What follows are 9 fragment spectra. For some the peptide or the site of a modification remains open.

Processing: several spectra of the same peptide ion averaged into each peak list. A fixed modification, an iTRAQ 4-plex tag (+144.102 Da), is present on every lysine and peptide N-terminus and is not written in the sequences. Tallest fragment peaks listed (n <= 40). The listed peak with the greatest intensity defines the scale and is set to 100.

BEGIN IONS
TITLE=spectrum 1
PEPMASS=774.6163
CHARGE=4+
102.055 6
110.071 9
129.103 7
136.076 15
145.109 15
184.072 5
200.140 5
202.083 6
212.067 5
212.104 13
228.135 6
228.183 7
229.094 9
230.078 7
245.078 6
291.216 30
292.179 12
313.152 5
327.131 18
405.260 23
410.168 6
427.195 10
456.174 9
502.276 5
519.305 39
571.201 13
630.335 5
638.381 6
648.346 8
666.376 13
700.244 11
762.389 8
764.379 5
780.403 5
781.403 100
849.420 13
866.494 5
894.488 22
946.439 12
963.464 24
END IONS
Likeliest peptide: FLNFDIPNDEDEPTNNINSNENNK
Certainty: strong
Lower-ranked matches: none
Mods: only the fixed ones
Calculated monoisotopic mass: 3094.4359 Da
Assigned peaks: 291.216 is y1+; 648.346 is y4+; 762.389 is y5+; 849.420 is y6+; 963.464 is y7+; 292.179 is b1+; 405.260 is b2+; 519.305 is b3+; 666.376 is b4+; 781.403 is b5+; 894.488 is b6+; 630.335 is y4-H2O+; 946.439 is y7-NH3+; 502.276 is b3-NH3+; 764.379 is b5-NH3+; 638.381 is a4+; 866.494 is a6+; 184.072 is int(NS-H2O); 200.140 is int(LN-CO); 202.083 is int(NS); 212.104 is int(PN); 228.135 is int(LN); 229.094 is int(NN); 230.078 is int(ND); 245.078 is int(DE); 313.152 is int(PTN); 327.131 is int(PND); 427.195 is int(PTNN); 456.174 is int(PNDE); 571.201 is int(PNDED); 700.244 is int(PNDEDE); 102.055 is Imm-E; 145.109 is whole tag

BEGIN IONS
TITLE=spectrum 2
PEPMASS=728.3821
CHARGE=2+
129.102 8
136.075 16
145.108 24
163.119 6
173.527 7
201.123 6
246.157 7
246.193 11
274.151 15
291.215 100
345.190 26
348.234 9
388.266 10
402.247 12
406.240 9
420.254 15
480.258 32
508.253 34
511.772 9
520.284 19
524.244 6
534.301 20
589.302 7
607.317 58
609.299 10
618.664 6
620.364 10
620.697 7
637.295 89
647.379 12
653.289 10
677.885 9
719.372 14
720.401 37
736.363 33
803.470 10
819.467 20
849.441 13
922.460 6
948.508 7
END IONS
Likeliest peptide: EAYEVLSNDK
Certainty: very strong
Lower-ranked matches: none
Mods: only the fixed ones
Calculated monoisotopic mass: 1454.7497 Da
Assigned peaks: 291.215 is y1+; 406.240 is y2+; 520.284 is y3+; 607.317 is y4+; 720.401 is y5+; 819.467 is y6+; 948.508 is y7+; 274.151 is b1+; 345.190 is b2+; 508.253 is b3+; 637.295 is b4+; 736.363 is b5+; 849.441 is b6+; 589.302 is y4-H2O+; 246.157 is a1+; 480.258 is a3+; 609.299 is a4+; 719.372 is precursor-H2O++; 201.123 is int(LS); 136.075 is Imm-Y; 145.108 is whole tag

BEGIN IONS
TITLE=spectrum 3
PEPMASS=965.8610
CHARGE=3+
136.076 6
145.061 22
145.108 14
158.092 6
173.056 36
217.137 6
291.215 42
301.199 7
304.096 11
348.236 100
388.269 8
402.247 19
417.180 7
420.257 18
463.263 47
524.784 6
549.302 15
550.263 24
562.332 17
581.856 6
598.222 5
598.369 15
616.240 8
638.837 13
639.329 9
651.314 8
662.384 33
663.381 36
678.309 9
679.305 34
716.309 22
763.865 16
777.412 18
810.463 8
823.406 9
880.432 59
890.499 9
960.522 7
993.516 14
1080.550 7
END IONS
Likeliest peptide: FEEEPKLDLTENKIDIEEK
Certainty: very strong
Lower-ranked matches: none
Mods: only the fixed ones
Calculated monoisotopic mass: 2894.5612 Da
Assigned peaks: 291.215 is y1+; 420.257 is y2+; 549.302 is y3+; 662.384 is y4+; 777.412 is y5+; 890.499 is y6+; 581.856 is y7++; 810.463 is y11++; 550.263 is b3+; 679.305 is b4+; 524.784 is b6++; 638.837 is b8++; 402.247 is y2-H2O+; 651.314 is a4+; 598.369 is int(PKLD); 145.108 is whole tag; 639.329 is b8++ isotope

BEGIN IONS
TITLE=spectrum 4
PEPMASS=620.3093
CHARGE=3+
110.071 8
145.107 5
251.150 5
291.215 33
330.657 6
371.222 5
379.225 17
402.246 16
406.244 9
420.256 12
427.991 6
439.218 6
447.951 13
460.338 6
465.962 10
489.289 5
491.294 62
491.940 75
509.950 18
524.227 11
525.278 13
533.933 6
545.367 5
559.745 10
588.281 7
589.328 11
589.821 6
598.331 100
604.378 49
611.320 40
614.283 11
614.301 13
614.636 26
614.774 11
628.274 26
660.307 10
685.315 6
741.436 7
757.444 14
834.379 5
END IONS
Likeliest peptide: DREDESNGAHLAEK
Certainty: very strong
Lower-ranked matches: none
Mods: only the fixed ones
Calculated monoisotopic mass: 1857.9061 Da
Assigned peaks: 291.215 is y1+; 420.256 is y2+; 491.294 is y3+; 604.378 is y4+; 741.436 is y5+; 371.222 is y5++; 533.933 is y13+++; 660.307 is b4+; 330.657 is b4++; 524.227 is b8++; 559.745 is b9++; 628.274 is b10++; 402.246 is y2-H2O+; 614.301 is precursor-H2O+++; 614.636 is precursor-NH3+++; 251.150 is int(HL); 110.071 is Imm-H; 145.107 is whole tag

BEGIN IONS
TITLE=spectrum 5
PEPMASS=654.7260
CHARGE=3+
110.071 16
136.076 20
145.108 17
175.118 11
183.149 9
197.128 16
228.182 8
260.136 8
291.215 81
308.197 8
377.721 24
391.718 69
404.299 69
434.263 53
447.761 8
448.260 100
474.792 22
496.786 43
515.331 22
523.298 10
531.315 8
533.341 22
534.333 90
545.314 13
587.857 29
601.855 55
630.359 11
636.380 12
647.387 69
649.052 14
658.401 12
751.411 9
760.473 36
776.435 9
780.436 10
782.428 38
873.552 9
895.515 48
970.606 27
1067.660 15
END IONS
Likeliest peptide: DSYKLPPLLNEIK
Certainty: very strong
Lower-ranked matches: none
Mods: only the fixed ones
Calculated monoisotopic mass: 1961.1563 Da
Assigned peaks: 291.215 is y1+; 404.299 is y2+; 533.341 is y3+; 647.387 is y4+; 760.473 is y5+; 873.552 is y6+; 970.606 is y7+; 1067.660 is y8+; 534.333 is y8++; 260.136 is b1+; 782.428 is b4+; 391.718 is b4++; 895.515 is b5+; 448.260 is b5++; 496.786 is b6++; 545.314 is b7++; 601.855 is b8++; 658.401 is b9++; 515.331 is y3-H2O+; 630.359 is y4-NH3+; 649.052 is precursor-NH3+++; 308.197 is int(LPP); 523.298 is int(SYK); 636.380 is int(SYKL); 136.076 is Imm-Y; 145.108 is whole tag

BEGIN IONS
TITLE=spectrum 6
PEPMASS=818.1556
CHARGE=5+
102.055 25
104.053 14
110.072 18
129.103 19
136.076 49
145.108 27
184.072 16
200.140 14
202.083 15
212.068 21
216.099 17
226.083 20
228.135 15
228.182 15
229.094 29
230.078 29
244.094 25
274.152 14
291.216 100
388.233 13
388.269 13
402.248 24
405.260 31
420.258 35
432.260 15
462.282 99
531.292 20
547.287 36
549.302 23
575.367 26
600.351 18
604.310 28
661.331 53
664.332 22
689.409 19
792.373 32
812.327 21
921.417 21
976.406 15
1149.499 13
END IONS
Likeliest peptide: EYMDEYDDNKDDEEDVEKDDGVNNNDEEK
Certainty: weak
Lower-ranked matches: none
Assigned peaks: 291.216 is y1+; 420.258 is y2+; 549.302 is y3+; 664.332 is y4+; 274.152 is b1+; 812.327 is b5+; 402.248 is y2-H2O+; 531.292 is y3-H2O+; 102.055 is Imm-E; 104.053 is Imm-M; 136.076 is Imm-Y; 145.108 is whole tag

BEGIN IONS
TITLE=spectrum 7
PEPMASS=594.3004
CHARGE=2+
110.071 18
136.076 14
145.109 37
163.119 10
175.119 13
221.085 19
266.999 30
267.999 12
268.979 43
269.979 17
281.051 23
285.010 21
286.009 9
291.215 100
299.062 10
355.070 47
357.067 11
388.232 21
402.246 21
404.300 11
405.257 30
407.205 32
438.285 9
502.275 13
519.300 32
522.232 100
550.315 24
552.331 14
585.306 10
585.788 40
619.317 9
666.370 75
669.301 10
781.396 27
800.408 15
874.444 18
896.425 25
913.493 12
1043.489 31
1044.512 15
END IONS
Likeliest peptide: FDDFNNK
Certainty: very strong
Lower-ranked matches: none
Mods: only the fixed ones
Calculated monoisotopic mass: 1186.5862 Da
Assigned peaks: 291.215 is y1+; 405.257 is y2+; 519.300 is y3+; 666.370 is y4+; 781.396 is y5+; 896.425 is y6+; 407.205 is b2+; 522.232 is b3+; 669.301 is b4+; 388.232 is y2-NH3+; 502.275 is y3-NH3+; 585.788 is precursor-NH3++; 145.109 is whole tag

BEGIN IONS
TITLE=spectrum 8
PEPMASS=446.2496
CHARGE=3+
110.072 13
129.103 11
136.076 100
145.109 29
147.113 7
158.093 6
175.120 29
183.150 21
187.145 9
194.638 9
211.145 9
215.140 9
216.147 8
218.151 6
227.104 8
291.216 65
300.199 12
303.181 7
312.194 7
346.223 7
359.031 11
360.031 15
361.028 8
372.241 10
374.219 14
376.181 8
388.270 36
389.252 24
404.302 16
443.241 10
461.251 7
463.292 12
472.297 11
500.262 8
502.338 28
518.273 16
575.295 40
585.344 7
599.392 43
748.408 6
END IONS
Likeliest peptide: ASASGGYPLTLR
Certainty: very strong
Lower-ranked matches: none
Mods: only the fixed ones
Calculated monoisotopic mass: 1335.7268 Da
Assigned peaks: 175.120 is y1+; 389.252 is y3+; 502.338 is y4+; 599.392 is y5+; 300.199 is y5++; 216.147 is b1+; 303.181 is b2+; 374.219 is b3+; 461.251 is b4+; 518.273 is b5+; 575.295 is b6+; 158.093 is y1-NH3+; 443.241 is b4-H2O+; 500.262 is b5-H2O+; 346.223 is a3+; 183.150 is int(PL-CO); 187.145 is int(LT-CO); 211.145 is int(PL); 215.140 is int(LT); 312.194 is int(PLT); 136.076 is Imm-Y; 145.109 is whole tag

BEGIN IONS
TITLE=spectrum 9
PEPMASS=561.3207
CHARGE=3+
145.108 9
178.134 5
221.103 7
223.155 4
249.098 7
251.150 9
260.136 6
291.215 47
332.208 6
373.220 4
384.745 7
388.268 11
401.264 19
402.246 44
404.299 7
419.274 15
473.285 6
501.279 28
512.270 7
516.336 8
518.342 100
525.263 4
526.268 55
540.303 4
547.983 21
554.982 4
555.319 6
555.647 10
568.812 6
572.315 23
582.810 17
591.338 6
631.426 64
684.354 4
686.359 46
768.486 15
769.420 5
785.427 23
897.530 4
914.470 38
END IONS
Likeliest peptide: DLQANVEHLVQK
Certainty: very strong
Lower-ranked matches: none
Mods: only the fixed ones
Calculated monoisotopic mass: 1680.9403 Da
Assigned peaks: 291.215 is y1+; 419.274 is y2+; 518.342 is y3+; 631.426 is y4+; 768.486 is y5+; 384.745 is y5++; 897.530 is y6+; 591.338 is y9++; 260.136 is b1+; 373.220 is b2+; 501.279 is b3+; 572.315 is b4+; 686.359 is b5+; 785.427 is b6+; 914.470 is b7+; 526.268 is b8++; 582.810 is b9++; 401.264 is y2-H2O+; 402.246 is y2-NH3+; 473.285 is a3+; 555.319 is precursor-H2O+++; 555.647 is precursor-NH3+++; 223.155 is int(HL-CO); 251.150 is int(HL); 145.108 is whole tag

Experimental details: Sample origin: Plasmodium falciparum. Fragment ions were generated by HCD.